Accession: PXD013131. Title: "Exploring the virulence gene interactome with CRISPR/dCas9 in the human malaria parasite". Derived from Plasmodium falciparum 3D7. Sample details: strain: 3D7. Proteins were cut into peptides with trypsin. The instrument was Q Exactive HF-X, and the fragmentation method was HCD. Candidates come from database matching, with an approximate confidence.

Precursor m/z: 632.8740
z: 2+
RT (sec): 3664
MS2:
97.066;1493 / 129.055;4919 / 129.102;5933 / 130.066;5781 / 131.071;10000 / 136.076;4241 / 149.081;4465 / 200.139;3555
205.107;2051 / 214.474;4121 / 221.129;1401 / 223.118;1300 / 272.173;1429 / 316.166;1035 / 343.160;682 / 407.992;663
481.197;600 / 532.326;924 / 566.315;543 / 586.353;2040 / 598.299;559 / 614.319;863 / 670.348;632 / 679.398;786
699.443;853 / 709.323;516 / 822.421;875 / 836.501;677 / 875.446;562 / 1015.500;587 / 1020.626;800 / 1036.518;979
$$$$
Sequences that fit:
- FPALHLPTLQK (fairly high)
Monoisotopic mass: 1263.7339 Da
Precursor error: -0.4 ppm
Intensity explained: 19%
Cleavages seen: 5 of 10
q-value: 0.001
Protein match: 60S ribosomal protein L18a (PF3D7_1341200, Q8IDS6)
Protein positions: 158-168
Organism: Plasmodium falciparum
Residues the ladder does not order: F1-P2, P7-K11
Interpreted peaks: {"129.102": "y1-H2O", "586.353": "y5", "316.166": "b3", "699.443": "y6", "1020.626": "y9", "679.398": "b6", "836.501": "y7", "566.315": "b5"}